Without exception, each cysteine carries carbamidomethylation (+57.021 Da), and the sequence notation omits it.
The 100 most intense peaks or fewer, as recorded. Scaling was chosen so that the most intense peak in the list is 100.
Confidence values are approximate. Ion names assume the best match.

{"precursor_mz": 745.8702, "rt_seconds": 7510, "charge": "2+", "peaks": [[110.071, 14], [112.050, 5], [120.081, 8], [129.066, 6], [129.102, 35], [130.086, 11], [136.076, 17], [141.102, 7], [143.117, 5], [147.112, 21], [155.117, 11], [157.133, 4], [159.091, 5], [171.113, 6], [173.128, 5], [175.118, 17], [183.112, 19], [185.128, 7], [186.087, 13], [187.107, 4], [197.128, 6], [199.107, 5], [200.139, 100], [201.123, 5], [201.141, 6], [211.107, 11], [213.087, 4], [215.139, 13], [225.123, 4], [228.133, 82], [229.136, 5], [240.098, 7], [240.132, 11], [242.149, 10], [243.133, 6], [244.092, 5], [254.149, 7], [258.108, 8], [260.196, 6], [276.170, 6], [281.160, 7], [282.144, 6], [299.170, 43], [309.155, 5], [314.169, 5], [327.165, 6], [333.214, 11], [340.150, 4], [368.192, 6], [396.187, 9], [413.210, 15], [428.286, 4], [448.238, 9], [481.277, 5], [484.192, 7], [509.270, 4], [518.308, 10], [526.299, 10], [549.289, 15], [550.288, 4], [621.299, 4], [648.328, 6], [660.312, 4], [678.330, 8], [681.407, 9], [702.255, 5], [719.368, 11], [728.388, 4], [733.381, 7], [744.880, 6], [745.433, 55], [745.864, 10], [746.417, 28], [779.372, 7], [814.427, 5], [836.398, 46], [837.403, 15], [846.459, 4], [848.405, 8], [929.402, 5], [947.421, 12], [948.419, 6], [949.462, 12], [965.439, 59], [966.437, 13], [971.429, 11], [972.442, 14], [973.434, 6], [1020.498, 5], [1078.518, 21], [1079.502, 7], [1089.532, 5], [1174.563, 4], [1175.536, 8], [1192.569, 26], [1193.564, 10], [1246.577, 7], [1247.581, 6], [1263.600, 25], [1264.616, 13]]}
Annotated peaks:
147.112  y1
333.214  y3
448.238  y4
549.289  y5
678.330  y6
779.372  y7
836.398  y8
965.439  y9
1078.518  y10
1192.569  y11
1263.600  y12
228.133  b2
299.170  b3
413.210  b4
526.299  b5
129.102  y1-H2O
130.086  y1-NH3
660.312  y6-H2O
947.421  y9-H2O
1174.563  y11-H2O
1175.536  y11-NH3
1246.577  y12-NH3
211.107  b2-NH3
281.160  b3-H2O
282.144  b3-NH3
396.187  b4-NH3
509.270  b5-NH3
200.139  a2
745.864  p²⁺
157.133  internal LA-CO
185.128  internal LA
186.087  internal AN
187.107  internal SV
215.139  internal IE-CO
225.123  internal IE-H2O
243.133  internal IE
201.141  a2 13C
229.136  b2 13C
550.288  y5 13C
837.403  y8 13C
948.419  y9-H2O 13C
966.437  y9 13C
1193.564  y11 13C
1247.581  y12-NH3 13C
Ranked matches:
1) NLANIEGTETDSVK, probability 99%
Molecular formula: C61H103N17O26
Mass error: -0.1 ppm
Backbone bonds with an ion: 11 of 13
Protein match: Titin isoform X1 (ttn.2, A0AC58GHF7)
Residues: 11107-11120

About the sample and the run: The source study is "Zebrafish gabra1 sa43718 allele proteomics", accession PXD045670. Derived from Danio rerio. The sample: material: whole brain homogenate. The peptides result from digestion with trypsin. Mass spectrometer used: Q Exactive.